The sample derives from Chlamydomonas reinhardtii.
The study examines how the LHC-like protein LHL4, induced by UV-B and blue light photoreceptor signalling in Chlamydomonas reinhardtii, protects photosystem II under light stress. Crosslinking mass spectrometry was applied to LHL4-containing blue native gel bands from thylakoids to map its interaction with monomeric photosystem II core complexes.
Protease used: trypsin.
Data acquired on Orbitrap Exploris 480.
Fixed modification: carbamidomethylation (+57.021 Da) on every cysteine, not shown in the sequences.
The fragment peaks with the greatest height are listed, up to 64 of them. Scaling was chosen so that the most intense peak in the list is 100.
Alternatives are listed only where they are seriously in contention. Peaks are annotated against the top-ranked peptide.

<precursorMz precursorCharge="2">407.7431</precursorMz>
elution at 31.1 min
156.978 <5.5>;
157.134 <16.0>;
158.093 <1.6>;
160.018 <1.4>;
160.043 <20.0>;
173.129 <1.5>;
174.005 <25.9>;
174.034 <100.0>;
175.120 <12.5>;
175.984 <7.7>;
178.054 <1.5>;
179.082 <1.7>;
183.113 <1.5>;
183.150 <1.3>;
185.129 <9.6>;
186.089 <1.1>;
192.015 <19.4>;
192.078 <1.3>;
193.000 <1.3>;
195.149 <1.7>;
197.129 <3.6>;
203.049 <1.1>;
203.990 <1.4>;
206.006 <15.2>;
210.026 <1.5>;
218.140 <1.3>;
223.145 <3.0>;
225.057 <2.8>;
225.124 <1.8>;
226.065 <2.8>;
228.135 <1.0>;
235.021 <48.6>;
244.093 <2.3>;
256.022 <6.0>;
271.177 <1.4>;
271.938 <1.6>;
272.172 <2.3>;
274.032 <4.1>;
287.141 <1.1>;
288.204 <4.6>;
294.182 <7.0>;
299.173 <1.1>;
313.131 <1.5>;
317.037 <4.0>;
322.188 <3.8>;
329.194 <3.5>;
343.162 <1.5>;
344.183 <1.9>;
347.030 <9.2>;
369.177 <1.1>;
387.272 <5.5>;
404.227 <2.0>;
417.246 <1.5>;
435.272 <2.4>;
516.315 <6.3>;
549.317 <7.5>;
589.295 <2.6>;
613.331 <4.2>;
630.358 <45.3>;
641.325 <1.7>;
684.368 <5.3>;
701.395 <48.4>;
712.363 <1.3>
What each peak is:
701.395: y6
630.358: y5
157.134: a2
175.120: y1
185.129: b2
516.315: y4
387.272: y3
684.368: y6-NH3
288.204: y2
613.331: y5-NH3
158.093: y1-NH3
343.162: internal-NEV
271.177: a3
299.173: b3
Sequence: IANEVLR [very high]
Mods: none; Molecular formula: C35H63N11O11; Error: +1.0 ppm; Explained intensity: 32%; Bond coverage: 6 of 6; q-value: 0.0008; Organism: Chlamydomonas reinhardtii; Neutral mass: 813.472 Da; Order not fixed by the main ion series: none